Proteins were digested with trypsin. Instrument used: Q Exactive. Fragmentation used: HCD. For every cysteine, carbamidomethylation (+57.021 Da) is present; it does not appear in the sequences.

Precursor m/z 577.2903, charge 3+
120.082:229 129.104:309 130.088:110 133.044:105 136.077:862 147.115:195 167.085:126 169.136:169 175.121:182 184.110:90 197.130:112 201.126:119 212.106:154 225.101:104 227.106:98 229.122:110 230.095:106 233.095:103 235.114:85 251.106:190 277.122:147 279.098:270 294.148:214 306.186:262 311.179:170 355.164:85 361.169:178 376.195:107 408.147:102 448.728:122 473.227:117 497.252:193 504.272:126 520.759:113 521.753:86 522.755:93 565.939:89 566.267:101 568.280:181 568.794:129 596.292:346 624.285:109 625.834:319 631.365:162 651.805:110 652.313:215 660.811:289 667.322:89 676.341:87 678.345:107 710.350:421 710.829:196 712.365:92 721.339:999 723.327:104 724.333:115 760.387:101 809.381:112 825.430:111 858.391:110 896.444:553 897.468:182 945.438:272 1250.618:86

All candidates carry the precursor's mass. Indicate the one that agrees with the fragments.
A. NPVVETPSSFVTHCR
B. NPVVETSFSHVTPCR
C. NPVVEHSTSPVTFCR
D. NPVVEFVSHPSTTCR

Candidate D, NPVVEFVSHPSTTCR.

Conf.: confident
Matched peaks:
120.082 imm. F
133.044 imm. C(cam)
175.121 y1
184.110 a2
212.106 b2
294.148 b3-17
311.179 b3
361.169 y6^2
522.755 y9^2
596.292 y10^2
624.285 y5
651.805 y11-18^2
660.811 y11^2
710.350 y12^2
721.339 y6
858.391 y7
945.438 y8